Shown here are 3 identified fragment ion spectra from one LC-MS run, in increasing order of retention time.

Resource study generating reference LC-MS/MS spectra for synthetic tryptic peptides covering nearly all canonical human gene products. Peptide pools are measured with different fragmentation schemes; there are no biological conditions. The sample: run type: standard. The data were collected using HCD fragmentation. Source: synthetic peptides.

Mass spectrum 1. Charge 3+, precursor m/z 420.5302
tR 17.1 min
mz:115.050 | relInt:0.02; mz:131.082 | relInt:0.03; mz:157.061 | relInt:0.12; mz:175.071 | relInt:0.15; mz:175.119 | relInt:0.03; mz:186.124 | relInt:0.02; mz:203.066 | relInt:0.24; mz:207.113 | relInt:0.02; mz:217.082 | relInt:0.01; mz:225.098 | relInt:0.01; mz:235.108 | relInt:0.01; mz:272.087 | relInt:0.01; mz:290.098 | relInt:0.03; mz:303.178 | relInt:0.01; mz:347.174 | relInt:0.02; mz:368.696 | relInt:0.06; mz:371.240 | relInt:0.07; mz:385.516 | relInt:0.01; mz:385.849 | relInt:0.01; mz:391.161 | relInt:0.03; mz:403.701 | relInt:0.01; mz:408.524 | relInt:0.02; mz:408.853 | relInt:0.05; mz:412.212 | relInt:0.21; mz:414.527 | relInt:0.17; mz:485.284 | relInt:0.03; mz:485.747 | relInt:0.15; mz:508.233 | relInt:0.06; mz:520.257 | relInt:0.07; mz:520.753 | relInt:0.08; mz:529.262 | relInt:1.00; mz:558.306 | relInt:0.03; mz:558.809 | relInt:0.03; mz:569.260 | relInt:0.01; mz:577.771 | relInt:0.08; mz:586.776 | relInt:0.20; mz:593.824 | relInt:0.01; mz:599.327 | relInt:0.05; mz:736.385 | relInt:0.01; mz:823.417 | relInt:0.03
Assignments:
* 175.119 = y1 +R
* 371.240 = y3 +PV
* 186.124 = y3²⁺
* 485.284 = y4 +N
* 599.327 = y5 +N
* 736.385 = y6 +H
* 368.696 = y6²⁺
* 823.417 = y7 +S
* 412.212 = y7²⁺
* 485.747 = y8²⁺ +F
* 529.262 = y9²⁺ +S
* 586.776 = y10²⁺ +D
* 203.066 = b2 +SD
* 290.098 = b3 +S
* 403.701 = y7-NH3²⁺
* 520.257 = y9-H2O²⁺
* 520.753 = y9-NH3²⁺
* 577.771 = y10-H2O²⁺
* 272.087 = b3-H2O
* 175.071 = a2
* 414.527 = precursor-H2O³⁺
* 207.113 = SF-CO internal
* 225.098 = SH internal
* 235.108 = SF internal
Sequence: SDSFSHNNPVR (prob. 99%)
Mass error: -0.2 ppm
Share of listed intensity explained: 85%
Precursor neutral mass: 1258.569 Da

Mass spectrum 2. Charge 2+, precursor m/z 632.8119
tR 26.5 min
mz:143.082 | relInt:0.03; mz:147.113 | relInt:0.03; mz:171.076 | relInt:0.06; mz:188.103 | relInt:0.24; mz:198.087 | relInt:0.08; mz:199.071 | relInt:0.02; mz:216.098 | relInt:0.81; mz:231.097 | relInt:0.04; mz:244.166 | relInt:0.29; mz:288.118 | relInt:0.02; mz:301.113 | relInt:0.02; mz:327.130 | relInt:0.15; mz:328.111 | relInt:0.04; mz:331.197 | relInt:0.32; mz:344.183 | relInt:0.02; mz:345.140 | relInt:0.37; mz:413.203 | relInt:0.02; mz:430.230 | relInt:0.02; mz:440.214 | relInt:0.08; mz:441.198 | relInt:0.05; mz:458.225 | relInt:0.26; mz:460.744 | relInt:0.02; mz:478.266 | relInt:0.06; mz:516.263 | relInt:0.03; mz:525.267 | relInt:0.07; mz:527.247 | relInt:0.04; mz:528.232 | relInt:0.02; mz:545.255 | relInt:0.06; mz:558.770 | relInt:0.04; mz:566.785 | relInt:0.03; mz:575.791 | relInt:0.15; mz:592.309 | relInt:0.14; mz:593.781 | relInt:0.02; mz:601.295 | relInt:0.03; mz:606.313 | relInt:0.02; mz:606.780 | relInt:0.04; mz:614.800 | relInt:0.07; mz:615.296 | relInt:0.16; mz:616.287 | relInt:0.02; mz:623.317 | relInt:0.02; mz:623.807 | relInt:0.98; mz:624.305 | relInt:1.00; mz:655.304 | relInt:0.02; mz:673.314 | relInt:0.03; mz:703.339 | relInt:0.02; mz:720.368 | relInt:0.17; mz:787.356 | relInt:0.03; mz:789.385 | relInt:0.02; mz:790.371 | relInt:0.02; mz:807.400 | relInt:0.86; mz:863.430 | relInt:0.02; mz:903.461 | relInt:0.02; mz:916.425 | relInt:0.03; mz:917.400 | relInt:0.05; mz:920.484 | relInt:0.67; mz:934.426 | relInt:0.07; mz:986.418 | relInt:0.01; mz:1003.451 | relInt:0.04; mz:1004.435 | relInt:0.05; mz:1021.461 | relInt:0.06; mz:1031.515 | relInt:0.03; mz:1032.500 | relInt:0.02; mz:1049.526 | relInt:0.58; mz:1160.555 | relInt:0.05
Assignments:
* 147.113 = y1 +K
* 244.166 = y2 +P
* 331.197 = y3 +S
* 478.266 = y4 +F
* 592.309 = y5 +N
* 720.368 = y6 +Q
* 807.400 = y7 +S
* 920.484 = y8 +L
* 460.744 = y8²⁺
* 1049.526 = y9 +E
* 525.267 = y9²⁺
* 575.791 = y10²⁺ +T
* 216.098 = b2 +NT
* 345.140 = b3 +E
* 458.225 = b4 +L
* 545.255 = b5 +S
* 673.314 = b6 +Q
* 787.356 = b7 +N
* 934.426 = b8 +F
* 1021.461 = b9 +S
* 703.339 = y6-NH3
* 789.385 = y7-H2O
* 790.371 = y7-NH3
* 903.461 = y8-NH3
* 1031.515 = y9-H2O
* 1032.500 = y9-NH3
* 516.263 = y9-H2O²⁺
* 566.785 = y10-H2O²⁺
* 198.087 = b2-H2O
* 199.071 = b2-NH3
* 327.130 = b3-H2O
* 328.111 = b3-NH3
* 440.214 = b4-H2O
* 441.198 = b4-NH3
* 527.247 = b5-H2O
* 528.232 = b5-NH3
* 655.304 = b6-H2O
* 917.400 = b8-NH3
* 1003.451 = b9-H2O
* 1004.435 = b9-NH3
* 188.103 = a2
* 430.230 = a4
* 623.807 = precursor-H2O²⁺
* 624.305 = precursor-NH3²⁺
* 231.097 = TE internal
* 344.183 = TEL internal
Sequence: NTELSQNFSPK (prob. 99%)
Mass error: -0.2 ppm
Share of listed intensity explained: 93%
Precursor neutral mass: 1263.609 Da

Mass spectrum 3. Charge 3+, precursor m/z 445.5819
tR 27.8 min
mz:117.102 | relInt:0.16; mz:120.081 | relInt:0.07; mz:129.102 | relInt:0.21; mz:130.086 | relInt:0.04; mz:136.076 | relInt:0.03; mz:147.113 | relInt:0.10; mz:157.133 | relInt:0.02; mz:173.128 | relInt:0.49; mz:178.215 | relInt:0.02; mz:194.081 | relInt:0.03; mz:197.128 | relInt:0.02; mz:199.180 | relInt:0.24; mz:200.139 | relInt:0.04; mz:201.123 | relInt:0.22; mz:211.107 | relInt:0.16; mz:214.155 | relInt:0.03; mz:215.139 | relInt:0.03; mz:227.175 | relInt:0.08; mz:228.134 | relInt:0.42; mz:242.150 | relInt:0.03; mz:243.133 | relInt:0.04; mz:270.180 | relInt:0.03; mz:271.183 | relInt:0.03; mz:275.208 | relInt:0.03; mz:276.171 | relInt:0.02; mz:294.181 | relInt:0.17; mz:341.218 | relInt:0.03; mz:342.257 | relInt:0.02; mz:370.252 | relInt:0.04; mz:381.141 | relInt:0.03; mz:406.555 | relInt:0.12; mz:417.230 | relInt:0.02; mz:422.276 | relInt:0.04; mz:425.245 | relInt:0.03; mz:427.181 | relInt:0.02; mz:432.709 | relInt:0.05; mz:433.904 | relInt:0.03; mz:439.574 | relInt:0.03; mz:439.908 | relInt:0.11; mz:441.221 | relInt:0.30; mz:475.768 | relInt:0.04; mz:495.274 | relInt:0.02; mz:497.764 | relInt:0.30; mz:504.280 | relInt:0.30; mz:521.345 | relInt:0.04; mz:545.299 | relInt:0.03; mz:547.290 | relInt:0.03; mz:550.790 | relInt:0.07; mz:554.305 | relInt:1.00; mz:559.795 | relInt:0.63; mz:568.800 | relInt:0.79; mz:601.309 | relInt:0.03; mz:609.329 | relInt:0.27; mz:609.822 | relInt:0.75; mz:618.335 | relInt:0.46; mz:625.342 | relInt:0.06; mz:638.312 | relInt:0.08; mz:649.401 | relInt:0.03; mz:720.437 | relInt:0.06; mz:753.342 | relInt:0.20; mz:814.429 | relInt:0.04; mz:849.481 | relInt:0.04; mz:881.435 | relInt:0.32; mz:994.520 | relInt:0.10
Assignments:
* 147.113 = y1 +K
* 294.181 = y2 +F
* 638.312 = y5 +TNE
* 753.342 = y6 +D
* 881.435 = y7 +K
* 441.221 = y7²⁺
* 994.520 = y8 +I
* 497.764 = y8²⁺
* 554.305 = y9²⁺ +I
* 618.335 = y10²⁺ +Q
* 228.134 = b2 +VQ
* 341.218 = b3 +I
* 129.102 = y1-H2O
* 130.086 = y1-NH3
* 276.171 = y2-H2O
* 432.709 = y7-NH3²⁺
* 545.299 = y9-H2O²⁺
* 609.329 = y10-H2O²⁺
* 609.822 = y10-NH3²⁺
* 211.107 = b2-NH3
* 200.139 = a2
* 439.574 = precursor-H2O³⁺
* 439.908 = precursor-NH3³⁺
* 199.180 = II-CO internal
* 214.155 = QI-CO internal
* 227.175 = II internal
* 242.150 = QI internal
* 120.081 = immonium F
Sequence: VQIIKDTNEFK (prob. 99%)
Mass error: -0.2 ppm
Share of listed intensity explained: 60%
Precursor neutral mass: 1333.724 Da